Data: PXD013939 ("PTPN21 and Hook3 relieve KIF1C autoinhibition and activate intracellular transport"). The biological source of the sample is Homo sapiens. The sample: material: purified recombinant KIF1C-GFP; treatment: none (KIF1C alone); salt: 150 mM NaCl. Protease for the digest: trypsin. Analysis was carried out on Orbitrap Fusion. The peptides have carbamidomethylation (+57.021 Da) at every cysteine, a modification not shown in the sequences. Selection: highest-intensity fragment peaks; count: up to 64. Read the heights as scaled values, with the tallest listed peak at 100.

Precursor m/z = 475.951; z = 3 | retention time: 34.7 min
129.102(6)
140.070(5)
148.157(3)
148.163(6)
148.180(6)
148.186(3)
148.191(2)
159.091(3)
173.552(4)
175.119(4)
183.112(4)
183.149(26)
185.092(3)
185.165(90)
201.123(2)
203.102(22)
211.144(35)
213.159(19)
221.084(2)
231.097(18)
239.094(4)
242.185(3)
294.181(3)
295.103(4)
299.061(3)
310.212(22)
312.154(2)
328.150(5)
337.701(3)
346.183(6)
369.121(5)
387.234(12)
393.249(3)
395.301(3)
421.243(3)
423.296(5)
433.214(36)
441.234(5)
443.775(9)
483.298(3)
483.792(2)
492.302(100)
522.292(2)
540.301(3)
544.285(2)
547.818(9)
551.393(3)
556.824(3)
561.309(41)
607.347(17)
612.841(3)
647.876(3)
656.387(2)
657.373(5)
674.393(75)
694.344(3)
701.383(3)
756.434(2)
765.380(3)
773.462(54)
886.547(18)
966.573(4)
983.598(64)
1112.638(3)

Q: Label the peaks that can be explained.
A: 175.119 = y1, 346.183 = y3, 433.214 = y4, 561.309 = y5, 674.393 = y6, 337.701 = y6²⁺, 773.462 = y7, 387.234 = y7²⁺, 886.547 = y8, 443.775 = y8²⁺, 983.598 = y9, 492.302 = y9²⁺, 1112.638 = y10, 556.824 = y10²⁺, 607.347 = y11²⁺, 213.159 = b2, 540.301 = b5, 544.285 = y5-NH3, 656.387 = y6-H2O, 756.434 = y7-NH3, 966.573 = y9-NH3, 483.298 = y9-H2O²⁺, 483.792 = y9-NH3²⁺, 547.818 = y10-H2O²⁺, 647.876 = y12-H2O²⁺, 522.292 = b5-H2O, 185.165 = a2, 183.112 = VT-H2O internal, 183.149 = PL-CO internal, 201.123 = VT internal, 203.102 = TE-CO internal, 211.144 = PL internal, 231.097 = TE internal, 242.185 = LK internal, 310.212 = PLV internal, 328.150 = TEP internal, 423.296 = PLVL internal, 441.234 = TEPL internal, 551.393 = PLVLK internal

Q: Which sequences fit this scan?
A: LVTEPLVLKSGNR
Match probability: 99%